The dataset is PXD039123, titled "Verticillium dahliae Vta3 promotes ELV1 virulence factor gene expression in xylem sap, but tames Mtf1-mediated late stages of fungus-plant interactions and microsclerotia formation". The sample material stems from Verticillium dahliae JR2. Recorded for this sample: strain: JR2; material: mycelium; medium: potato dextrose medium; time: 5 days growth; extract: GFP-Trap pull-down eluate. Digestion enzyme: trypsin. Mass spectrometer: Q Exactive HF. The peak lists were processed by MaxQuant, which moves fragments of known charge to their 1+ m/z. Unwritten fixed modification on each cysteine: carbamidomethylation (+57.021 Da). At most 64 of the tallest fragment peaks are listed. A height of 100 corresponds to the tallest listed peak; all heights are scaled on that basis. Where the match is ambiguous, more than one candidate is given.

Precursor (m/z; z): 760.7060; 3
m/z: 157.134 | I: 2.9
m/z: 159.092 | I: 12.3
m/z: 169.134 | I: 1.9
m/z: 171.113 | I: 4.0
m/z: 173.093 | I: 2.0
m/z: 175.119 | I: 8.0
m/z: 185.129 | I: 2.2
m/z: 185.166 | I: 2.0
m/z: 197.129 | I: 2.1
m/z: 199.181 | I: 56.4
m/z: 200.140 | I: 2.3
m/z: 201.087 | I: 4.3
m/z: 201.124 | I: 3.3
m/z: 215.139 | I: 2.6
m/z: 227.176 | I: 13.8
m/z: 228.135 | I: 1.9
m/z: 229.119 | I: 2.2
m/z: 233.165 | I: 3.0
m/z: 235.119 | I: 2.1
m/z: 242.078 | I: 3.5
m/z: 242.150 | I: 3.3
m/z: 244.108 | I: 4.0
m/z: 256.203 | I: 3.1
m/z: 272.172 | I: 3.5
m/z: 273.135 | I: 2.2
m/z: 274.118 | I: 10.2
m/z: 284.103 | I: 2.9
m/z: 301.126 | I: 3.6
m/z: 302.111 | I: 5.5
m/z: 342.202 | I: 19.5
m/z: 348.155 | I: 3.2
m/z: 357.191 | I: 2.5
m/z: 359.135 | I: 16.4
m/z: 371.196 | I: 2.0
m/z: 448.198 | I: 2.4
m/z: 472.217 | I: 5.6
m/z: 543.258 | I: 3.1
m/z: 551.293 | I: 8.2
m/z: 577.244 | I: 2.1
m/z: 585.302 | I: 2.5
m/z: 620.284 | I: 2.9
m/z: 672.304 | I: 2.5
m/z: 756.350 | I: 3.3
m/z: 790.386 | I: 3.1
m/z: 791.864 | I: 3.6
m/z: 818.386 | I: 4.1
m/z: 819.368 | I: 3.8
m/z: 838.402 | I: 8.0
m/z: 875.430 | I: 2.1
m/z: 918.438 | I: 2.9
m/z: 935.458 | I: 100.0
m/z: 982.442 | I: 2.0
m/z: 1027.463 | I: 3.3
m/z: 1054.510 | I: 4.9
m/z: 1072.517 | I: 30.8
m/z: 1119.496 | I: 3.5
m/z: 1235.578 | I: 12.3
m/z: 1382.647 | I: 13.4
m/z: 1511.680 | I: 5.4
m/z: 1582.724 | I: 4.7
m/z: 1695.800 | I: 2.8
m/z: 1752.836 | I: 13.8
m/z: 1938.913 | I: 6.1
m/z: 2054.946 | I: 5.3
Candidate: LIDWGLAEFYHPGTEYNVR 0.99
Formula: C107H150N26O30
Calculated monoisotopic mass: 2279.1011 Da
Matched intensity: 85%
Backbone bonds with an ion: 13 of 18
Precursor neutral mass: 2279.096 Da
Stretches of unproven order: G13-E15, Y16-V18
Ions assigned:
157.134  int(LA-CO)
159.092  imm W
171.113  int(GL)
173.093  int(AE-CO)
175.119  y1
185.129  int(LA)
199.181  a2
201.087  int(AE)
201.124  int(ID-CO)
227.176  b2
229.119  int(ID)
235.119  int(HP)
242.150  int(GLA)
244.108  int(WG)
274.118  int(DW-CO)
302.111  int(DW)
342.202  b3
348.155  int(AEF)
357.191  int(WGL)
359.135  int(DWG)
448.198  int(FYH)
472.217  int(IDWG)
551.293  y4
585.302  b5
756.350  y12 2+
791.864  y13 2+
838.402  y7
918.438  y8-NH3
935.458  y8
1027.463  y17 2+
1054.510  y9-H2O
1072.517  y9
1235.578  y10
1382.647  y11
1511.680  y12
1582.724  y13
1695.800  y14
1752.836  y15
1938.913  y16